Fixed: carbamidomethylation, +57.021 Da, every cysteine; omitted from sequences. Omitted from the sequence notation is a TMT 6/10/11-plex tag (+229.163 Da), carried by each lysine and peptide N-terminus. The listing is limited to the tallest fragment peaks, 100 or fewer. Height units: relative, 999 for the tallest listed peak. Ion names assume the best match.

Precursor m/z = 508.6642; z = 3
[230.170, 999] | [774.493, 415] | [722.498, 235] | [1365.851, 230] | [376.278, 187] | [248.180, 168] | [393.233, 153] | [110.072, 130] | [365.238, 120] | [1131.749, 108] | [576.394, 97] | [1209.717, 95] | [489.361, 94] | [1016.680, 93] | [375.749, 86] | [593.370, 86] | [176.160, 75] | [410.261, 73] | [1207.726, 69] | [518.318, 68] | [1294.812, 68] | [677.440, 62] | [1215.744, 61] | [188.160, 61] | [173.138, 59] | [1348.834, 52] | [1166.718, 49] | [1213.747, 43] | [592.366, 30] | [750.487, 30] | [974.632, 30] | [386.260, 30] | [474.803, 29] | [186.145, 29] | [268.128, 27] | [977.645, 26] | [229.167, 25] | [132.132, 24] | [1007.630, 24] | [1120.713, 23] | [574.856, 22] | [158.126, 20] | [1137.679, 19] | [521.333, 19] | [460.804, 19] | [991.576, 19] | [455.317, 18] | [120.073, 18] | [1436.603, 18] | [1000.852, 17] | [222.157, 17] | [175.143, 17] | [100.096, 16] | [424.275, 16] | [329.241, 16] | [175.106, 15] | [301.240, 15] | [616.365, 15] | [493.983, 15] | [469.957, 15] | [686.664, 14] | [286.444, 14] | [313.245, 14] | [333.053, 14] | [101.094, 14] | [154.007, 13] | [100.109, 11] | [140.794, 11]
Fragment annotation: 376.278 -> y1, 489.361 -> y2, 576.394 -> y3, 677.440 -> y4, 774.493 -> y5, 1131.749 -> y6, 393.233 -> b1, 750.487 -> b2, 375.749 -> b2(2+), 424.275 -> b3(2+), 474.803 -> b4(2+), 518.318 -> b5(2+), 574.856 -> b6(2+), 365.238 -> a1, 722.498 -> a2, 230.170 -> intact tag
First choice: YKPTSLK
Assignment confidence: 99%
Modified residues: only the fixed ones | Theoretical neutral mass: 1522.9691 Da | Bonds covered: 6 of 6 | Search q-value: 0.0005 | Protein: Replication factor C subunit 1 (RFC1, P35251) | Position in protein: 590-596 | Protein's organism: Homo sapiens | Precursor neutral mass: 1522.971 Da

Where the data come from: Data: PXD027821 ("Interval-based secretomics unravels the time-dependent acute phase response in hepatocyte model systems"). Origin (species): Homo sapiens. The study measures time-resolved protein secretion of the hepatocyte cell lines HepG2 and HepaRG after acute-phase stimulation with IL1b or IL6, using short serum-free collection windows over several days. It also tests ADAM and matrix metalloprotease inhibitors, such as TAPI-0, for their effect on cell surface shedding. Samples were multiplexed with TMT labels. The digest was prepared with trypsin. What were the spectra measured on? Q Exactive.